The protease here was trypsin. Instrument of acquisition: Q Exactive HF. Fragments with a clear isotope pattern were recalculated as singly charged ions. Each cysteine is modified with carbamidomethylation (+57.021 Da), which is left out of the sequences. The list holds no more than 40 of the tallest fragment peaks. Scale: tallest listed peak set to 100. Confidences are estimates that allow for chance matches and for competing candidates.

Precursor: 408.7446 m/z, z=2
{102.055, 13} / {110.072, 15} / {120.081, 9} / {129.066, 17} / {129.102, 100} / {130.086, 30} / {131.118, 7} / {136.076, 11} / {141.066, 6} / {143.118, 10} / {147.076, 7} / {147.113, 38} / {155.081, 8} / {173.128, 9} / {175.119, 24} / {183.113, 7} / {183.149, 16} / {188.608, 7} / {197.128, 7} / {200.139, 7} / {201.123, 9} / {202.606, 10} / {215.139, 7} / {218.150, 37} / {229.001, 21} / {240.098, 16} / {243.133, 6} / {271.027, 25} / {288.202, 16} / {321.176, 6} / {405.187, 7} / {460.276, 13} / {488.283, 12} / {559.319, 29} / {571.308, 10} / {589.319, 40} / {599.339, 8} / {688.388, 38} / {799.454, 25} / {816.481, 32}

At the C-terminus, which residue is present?
It is lysine (K).

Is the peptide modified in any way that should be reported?
Modifications to report: none.

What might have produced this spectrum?
1. KVELEAK | 99%

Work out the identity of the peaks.
102.055 immonium E; 129.102 y1-H2O; 130.086 y1-NH3; 147.113 y1; 200.139 y2-H2O; 201.123 y2-NH3; 218.150 y2; 460.276 y4; 571.308 y5-H2O; 589.319 y5; 599.339 b5; 688.388 y6; 816.481 precursor

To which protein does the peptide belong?
Keratin, type II cytoskeletal 75 (KRT75, O95678), residues 267 to 273; the same sequence is also encoded elsewhere (other genes: 3).

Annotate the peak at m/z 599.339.
Identity of m/z 599.339: b5 - the first 5 residues (KVELE), charge 1+.